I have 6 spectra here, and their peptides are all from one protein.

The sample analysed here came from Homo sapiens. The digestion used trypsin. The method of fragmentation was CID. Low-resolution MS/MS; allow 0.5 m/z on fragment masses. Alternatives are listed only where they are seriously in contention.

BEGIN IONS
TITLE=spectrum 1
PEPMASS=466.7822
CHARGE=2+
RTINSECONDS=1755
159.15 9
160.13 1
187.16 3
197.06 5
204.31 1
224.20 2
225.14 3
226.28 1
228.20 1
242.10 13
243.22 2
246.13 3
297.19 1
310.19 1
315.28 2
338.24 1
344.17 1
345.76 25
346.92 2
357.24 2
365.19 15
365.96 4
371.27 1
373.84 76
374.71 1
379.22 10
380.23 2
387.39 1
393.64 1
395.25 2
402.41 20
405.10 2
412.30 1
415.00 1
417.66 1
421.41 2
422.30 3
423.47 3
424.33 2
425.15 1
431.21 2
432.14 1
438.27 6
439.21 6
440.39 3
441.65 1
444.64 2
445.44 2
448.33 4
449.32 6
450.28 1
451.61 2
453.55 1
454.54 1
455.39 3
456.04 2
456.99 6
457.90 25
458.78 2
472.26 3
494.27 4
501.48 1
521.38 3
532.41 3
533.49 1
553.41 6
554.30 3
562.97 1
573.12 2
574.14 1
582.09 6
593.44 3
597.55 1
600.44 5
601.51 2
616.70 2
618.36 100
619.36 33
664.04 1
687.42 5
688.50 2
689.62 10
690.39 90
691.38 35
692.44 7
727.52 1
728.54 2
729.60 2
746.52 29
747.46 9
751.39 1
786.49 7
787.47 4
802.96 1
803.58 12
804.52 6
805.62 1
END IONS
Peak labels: 246.13: y2 +VK; 521.38: y4 +FQ; 618.36: y5 +P; 746.52: y6 +K; 373.84: y6++; 187.16: b2 +SV; 687.42: b6; 786.49: b7 +V; 159.15: a2; 457.90: parent-H2O++; 619.36: y5 isotope; 688.50: b6 isotope; 747.46: y6 isotope; 787.47: b7 isotope
Possible identities:
* SVKPFQVK | 0.99

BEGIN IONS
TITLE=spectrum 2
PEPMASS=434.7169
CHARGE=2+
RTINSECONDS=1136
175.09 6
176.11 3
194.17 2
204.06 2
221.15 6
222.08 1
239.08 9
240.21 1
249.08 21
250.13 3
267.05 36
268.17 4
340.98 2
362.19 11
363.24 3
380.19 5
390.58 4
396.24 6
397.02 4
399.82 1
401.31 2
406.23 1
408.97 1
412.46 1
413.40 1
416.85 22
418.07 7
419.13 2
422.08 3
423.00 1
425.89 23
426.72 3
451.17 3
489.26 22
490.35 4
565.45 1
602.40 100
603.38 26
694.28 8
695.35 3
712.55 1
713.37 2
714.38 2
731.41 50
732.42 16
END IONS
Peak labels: 175.09: y1 +R; 489.26: y4 +ANE; 602.40: y5 +L; 731.41: y6 +E; 267.05: b2 +HE; 380.19: b3 +L; 451.17: b4 +A; 694.28: b6 +NE; 713.37: y6-H2O; 249.08: b2-H2O; 362.19: b3-H2O; 239.08: a2; 425.89: parent-H2O++; 363.24: b3-H2O isotope; 490.35: y4 isotope; 603.38: y5 isotope; 695.35: b6 isotope; 732.42: y6 isotope
Possible identities:
* HELANER | 0.99

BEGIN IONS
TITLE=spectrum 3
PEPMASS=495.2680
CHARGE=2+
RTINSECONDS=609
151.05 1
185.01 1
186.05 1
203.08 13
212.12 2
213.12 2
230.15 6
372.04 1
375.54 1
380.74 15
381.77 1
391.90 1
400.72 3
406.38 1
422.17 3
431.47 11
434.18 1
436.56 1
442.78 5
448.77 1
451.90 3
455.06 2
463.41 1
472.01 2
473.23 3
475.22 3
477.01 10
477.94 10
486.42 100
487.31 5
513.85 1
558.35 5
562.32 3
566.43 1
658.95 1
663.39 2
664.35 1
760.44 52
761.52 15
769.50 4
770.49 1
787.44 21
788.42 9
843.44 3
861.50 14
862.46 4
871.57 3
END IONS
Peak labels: 203.08: y2 +PS; 475.22: y5 +SGK; 562.32: y6 +S; 663.39: y7 +T; 760.44: y8 +P; 380.74: y8++; 861.50: y9 +T; 431.47: y9++; 230.15: b2 +KT; 787.44: b8; 442.78: b9++ +P; 843.44: y9-H2O; 422.17: y9-H2O++; 213.12: b2-NH3; 769.50: b8-H2O; 486.42: parent-H2O++; 664.35: y7 isotope; 761.52: y8 isotope; 788.42: b8 isotope; 862.46: y9 isotope
Possible identities:
* KTPTSSGKPS | 0.99

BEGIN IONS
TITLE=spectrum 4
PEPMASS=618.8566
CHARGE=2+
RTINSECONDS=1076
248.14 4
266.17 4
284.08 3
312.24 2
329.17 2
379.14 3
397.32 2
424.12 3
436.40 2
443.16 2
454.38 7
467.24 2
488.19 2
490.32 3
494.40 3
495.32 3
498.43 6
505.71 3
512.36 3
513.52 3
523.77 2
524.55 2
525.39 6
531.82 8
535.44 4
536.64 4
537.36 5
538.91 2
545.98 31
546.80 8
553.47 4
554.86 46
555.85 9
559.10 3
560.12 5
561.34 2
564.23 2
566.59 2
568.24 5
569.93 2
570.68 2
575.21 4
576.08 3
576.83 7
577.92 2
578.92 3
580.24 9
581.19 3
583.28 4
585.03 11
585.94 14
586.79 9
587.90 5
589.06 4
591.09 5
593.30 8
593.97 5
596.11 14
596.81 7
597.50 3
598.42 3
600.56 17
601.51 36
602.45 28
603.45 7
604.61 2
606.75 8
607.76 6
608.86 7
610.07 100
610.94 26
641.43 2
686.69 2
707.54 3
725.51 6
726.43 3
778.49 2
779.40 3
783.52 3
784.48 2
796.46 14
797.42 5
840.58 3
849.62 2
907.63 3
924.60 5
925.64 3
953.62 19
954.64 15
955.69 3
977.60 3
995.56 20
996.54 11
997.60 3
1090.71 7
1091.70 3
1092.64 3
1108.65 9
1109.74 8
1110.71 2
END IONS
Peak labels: 397.32: y3 +LHK; 454.38: y4 +G; 525.39: y5 +A; 725.51: y7 +EA; 796.46: y8 +A; 924.60: y9 +Q; 995.56: y10 +A; 1108.65: y11 +L; 554.86: y11++; 512.36: b5; 641.43: b6 +E; 783.52: b8 +AA; 840.58: b9 +G; 953.62: b10 +L; 266.17: y2-H2O; 778.49: y8-H2O; 779.40: y8-NH3; 977.60: y10-H2O; 494.40: b5-H2O; 495.32: b5-NH3; 545.98: b11++ or y11-H2O++; 610.07: parent-H2O++; 726.43: y7 isotope; 784.48: b8 isotope; 797.42: y8 isotope; 925.64: y9 isotope; 996.54: y10 isotope
Possible identities:
* KLAQAEAAGLHK | 0.99

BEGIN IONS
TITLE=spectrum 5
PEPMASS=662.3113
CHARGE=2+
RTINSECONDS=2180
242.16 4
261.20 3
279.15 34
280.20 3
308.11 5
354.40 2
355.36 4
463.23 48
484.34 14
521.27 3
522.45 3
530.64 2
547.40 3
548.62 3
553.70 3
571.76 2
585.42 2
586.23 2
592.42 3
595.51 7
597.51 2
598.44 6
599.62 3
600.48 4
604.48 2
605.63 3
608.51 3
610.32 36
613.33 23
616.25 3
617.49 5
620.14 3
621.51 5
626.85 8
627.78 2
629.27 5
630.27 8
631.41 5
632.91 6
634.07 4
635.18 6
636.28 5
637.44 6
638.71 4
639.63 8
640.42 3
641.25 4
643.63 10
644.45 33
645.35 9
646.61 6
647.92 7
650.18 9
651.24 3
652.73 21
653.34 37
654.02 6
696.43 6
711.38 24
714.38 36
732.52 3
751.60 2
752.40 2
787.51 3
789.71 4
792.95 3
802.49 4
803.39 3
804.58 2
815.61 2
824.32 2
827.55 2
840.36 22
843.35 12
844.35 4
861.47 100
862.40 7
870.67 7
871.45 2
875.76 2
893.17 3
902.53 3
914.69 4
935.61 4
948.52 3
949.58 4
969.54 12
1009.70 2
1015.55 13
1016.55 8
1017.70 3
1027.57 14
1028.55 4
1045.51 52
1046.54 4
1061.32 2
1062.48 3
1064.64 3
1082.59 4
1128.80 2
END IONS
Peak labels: 279.15: y2 +PY; 463.23: y4 +PS; 610.32: y5 +M(ox); 711.38: y6 +T; 840.36: y7 +E; 969.54: y8 +E; 1082.59: y9 +L; 242.16: b2 +LQ; 484.34: b4 +LE; 613.33: b5 +E; 714.38: b6 +T; 861.47: b7 +M(ox); 1045.51: b9 +PS; 696.43: b6-H2O; 843.35: b7-H2O; 1027.57: b9-H2O; 653.34: parent-H2O++; 862.40: b7 isotope; 1046.54: b9 isotope
Possible identities:
* LQLEETM(ox)PSPY | 0.99

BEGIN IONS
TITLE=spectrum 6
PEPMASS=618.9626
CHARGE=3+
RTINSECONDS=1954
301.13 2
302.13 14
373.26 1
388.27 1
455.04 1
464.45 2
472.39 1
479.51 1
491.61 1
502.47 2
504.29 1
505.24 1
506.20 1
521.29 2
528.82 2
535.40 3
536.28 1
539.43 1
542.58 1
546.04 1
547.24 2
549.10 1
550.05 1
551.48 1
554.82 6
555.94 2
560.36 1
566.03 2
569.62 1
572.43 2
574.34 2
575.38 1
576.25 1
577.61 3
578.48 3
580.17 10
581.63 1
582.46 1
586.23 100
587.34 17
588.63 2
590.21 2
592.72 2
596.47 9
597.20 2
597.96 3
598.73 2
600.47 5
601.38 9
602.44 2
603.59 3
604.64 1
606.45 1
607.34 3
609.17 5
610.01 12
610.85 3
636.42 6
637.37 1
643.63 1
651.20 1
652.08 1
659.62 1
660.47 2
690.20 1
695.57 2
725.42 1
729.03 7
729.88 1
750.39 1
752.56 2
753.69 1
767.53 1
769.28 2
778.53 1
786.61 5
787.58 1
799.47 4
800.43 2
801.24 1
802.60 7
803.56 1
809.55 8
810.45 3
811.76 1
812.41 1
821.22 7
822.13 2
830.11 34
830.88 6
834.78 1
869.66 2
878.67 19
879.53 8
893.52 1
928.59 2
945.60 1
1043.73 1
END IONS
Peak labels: 535.40: y5; 636.42: y6 +T; 799.47: y7 +Y; 729.03: y13++; 786.61: y14++ +D; 830.11: y15++ +S; 878.67: y16++ +P; 464.45: b9++; 610.01: b11++ +EY; 580.17: y16-H2O+++; 601.38: b11-H2O++; 586.23: y10++ or y16+++; 536.28: y5 isotope; 637.37: y6 isotope; 800.43: y7 isotope
Possible identities:
* VPSDGLDKDEYTFSPGK | 0.99

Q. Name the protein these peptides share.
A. DNA topoisomerase 2-beta (TOP2B, Q02880).